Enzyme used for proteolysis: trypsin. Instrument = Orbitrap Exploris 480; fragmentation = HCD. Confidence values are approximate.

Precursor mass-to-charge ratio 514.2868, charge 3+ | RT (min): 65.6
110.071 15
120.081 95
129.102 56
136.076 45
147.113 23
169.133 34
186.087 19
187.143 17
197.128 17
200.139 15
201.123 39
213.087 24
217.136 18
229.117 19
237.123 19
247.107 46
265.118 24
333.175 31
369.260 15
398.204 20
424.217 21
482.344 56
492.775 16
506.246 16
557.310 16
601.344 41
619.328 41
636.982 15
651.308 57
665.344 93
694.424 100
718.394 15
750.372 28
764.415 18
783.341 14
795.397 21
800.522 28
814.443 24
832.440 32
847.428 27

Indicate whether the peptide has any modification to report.
No.

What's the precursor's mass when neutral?
The calculation (m/z − 1.00728) × 3 returns 1539.839 Da.

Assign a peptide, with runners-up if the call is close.
RVILPDPVFNDQK
Reliability: almost certain, 99%

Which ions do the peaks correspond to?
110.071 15 unassigned
120.081 95 b2-NH3++
129.102 56 y1-H2O
136.076 45 unassigned
147.113 23 y1
169.133 34 unassigned
186.087 19 unassigned
187.143 17 unassigned
197.128 17 unassigned
200.139 15 unassigned
201.123 39 unassigned
213.087 24 unassigned
217.136 18 unassigned
229.117 19 unassigned
237.123 19 unassigned
247.107 46 unassigned
265.118 24 unassigned
333.175 31 unassigned
369.260 15 b3
398.204 20 unassigned
424.217 21 y7++
482.344 56 b4
492.775 16 unassigned
506.246 16 unassigned
557.310 16 unassigned
601.344 41 unassigned
619.328 41 unassigned
636.982 15 unassigned
651.308 57 y5
665.344 93 unassigned
694.424 100 b6
718.394 15 unassigned
750.372 28 y6
764.415 18 unassigned
783.341 14 unassigned
795.397 21 unassigned
800.522 28 unassigned
814.443 24 unassigned
832.440 32 unassigned
847.428 27 y7
Probably mixed in: ANATAPAINVLETEK (3+, m/z 514.61): 186.09 = b2; 506.25 = y4; 619.33 = y5; 718.39 = y6; 832.44 = y7